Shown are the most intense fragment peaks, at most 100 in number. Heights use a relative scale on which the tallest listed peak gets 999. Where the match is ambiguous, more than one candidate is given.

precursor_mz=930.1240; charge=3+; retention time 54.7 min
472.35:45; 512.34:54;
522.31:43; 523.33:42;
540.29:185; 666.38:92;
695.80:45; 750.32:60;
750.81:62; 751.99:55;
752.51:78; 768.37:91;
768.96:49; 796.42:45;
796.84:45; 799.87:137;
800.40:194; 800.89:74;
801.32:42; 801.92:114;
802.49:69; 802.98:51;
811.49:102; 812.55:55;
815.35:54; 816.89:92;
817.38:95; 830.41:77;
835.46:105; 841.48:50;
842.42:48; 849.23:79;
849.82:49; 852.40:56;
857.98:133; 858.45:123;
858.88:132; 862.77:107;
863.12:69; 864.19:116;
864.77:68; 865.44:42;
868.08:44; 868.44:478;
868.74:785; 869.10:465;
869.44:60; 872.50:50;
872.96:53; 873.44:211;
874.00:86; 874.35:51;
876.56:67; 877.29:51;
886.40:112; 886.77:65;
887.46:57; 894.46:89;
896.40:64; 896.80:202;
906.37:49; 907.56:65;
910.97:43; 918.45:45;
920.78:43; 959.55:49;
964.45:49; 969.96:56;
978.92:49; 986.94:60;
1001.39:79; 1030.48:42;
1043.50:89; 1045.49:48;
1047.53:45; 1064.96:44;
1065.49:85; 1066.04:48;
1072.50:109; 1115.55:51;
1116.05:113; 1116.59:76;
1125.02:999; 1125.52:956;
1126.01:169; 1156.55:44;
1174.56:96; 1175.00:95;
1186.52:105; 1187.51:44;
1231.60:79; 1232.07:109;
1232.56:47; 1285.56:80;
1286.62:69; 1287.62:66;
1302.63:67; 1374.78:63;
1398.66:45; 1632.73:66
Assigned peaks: 540.29 = b5, 695.80 = b12++, 752.51 = b13++, 768.37 = y13++, 800.40 = b7, 801.92 = b14++, 811.49 = y6-H2O, 812.55 = y6-H2O M+1, 817.38 = y14++, 868.44 = y7-H2O, 873.44 = y15++, 886.40 = y7, 894.46 = b16++, 896.80 = y23+++, 1001.39 = y8, 1043.50 = b9, 1072.50 = y9, 1116.05 = y19-H2O++, 1125.02 = y19++, 1156.55 = b10, 1174.56 = y20++, 1186.52 = y10, 1187.51 = y10 M+1, 1232.07 = y21++, 1285.56 = y11, 1398.66 = y12, 1632.73 = y14
Proposed peptides: {"TPQNVPYQDLPHLVNADGQYLFCR": "very strong"}
Modified residues: none; Chemical formula: C125H186N34O37S; Bonds covered: 14 of 23; Protein: Monoglyceride lipase (Mgll, O35678); Protein positions: 10-33

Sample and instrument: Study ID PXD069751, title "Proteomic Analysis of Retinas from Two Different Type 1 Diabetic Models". Sample source (organism): Mus musculus. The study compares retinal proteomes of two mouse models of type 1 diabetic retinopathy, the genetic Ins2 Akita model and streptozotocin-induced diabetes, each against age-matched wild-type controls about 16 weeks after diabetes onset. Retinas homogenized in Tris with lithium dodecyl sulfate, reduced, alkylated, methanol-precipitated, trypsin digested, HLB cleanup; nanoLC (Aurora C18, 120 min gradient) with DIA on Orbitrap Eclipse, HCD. Proteins were digested with trypsin. Instrument and fragmentation method: Orbitrap Eclipse, CID. Low-resolution MS/MS; allow 0.5 m/z on fragment masses.